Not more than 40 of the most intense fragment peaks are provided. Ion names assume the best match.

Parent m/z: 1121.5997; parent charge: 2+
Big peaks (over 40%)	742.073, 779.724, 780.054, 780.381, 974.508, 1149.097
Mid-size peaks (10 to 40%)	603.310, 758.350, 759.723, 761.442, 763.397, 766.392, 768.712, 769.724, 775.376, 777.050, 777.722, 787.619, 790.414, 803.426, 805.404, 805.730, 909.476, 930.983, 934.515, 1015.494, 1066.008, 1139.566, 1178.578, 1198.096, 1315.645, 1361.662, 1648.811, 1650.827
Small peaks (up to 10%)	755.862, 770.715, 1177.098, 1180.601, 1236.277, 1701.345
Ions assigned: 603.310 is y5, 803.426 is y7
Sequences that fit:
  IGALIETPEPYAALTVEEAVR	low, 60%
  other	low, 40%

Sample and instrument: Sample source (organism): Cuniculiplasma divulgatum. Experimental condition: strain: S5 (JCM 30642T); material: cells; medium: modified DSMZ medium 88. Digestion of the proteins employed trypsin.